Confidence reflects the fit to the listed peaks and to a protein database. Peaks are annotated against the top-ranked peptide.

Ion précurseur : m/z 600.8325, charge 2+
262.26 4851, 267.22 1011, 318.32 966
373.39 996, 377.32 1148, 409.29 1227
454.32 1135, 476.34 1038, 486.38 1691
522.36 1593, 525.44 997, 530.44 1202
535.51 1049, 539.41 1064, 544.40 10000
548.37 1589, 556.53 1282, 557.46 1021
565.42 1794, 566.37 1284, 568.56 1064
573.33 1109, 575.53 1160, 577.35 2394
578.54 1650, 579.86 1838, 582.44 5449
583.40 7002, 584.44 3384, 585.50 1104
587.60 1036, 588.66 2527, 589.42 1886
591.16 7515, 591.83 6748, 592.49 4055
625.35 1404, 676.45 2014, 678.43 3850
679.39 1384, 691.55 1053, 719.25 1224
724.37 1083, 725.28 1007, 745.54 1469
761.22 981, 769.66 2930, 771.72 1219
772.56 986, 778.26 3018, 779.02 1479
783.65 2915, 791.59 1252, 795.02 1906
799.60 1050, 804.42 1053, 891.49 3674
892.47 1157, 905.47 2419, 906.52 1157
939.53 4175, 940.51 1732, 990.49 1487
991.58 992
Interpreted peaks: y2 = 262.26, y3 = 377.32, y4 = 476.34, b5 = 525.44, y10(2+) = 544.40, y5 = 589.42, prec-18(2+) = 591.83, y6 = 676.45, y7 = 804.42, y8 = 891.49, y8 iso1 = 892.47, b9 = 939.53, b9 iso1 = 940.51, y9 = 990.49, y9 iso1 = 991.58
Potential peptides: {"IPVSQSLVDSR": 0.99}
Modified residues: none; Calculated monoisotopic mass: 1199.6510 Da; Explained intensity: 31%; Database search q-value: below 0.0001; Precursor neutral mass: 1199.650 Da; Order not fixed by the main ion series: S10-R11

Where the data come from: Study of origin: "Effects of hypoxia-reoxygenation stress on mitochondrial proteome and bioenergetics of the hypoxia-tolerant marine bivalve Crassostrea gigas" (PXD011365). Organism(s): Magallana gigas. Conditions of this sample: material: gill mitochondria; extract: phosphoprotein-enriched mitochondrial proteins. Peptides were generated by digestion with trypsin. Fragment tolerance: 0.5 m/z.